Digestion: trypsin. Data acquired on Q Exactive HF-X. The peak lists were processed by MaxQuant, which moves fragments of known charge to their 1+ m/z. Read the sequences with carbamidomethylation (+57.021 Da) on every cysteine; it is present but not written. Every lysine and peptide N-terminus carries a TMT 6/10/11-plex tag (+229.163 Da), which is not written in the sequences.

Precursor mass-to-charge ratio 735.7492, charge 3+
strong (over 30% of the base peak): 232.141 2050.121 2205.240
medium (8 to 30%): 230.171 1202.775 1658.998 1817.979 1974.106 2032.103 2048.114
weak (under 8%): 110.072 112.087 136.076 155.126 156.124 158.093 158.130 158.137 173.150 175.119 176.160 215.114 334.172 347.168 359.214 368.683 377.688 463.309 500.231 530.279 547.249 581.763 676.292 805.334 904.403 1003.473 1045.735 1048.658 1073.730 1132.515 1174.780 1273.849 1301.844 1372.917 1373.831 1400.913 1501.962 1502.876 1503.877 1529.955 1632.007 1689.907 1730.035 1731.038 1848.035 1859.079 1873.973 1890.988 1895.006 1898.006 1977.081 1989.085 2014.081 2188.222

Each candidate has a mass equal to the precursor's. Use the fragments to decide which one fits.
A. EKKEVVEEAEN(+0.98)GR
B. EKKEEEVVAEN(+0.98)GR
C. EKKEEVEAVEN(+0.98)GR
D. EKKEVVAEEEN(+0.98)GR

A - EKKEVVEEAEN(+0.98)GR.

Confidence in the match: 0.99
Ion assignments: immonium R-NH3 (112.087), y1-NH3 (158.093), y1 (175.119), y2-NH3 (215.114), intact tag (230.171), y2 (232.141), y3 (347.168), b1 (359.214), y5 (547.249), y6 (676.292), y7 (805.334), y8 (904.403), y9 (1003.473), a3 (1045.735), b3 (1073.730), y10 (1132.515), a4 (1174.780), b4 (1202.775), a5 (1273.849), b5 (1301.844), a6 (1372.917), b6 (1400.913), a7 (1501.962), b7 (1529.955), b8 (1658.998), b9 (1730.035), b9 iso1 (1731.038), b10 (1859.079), b11 (1974.106), precursor (2205.240)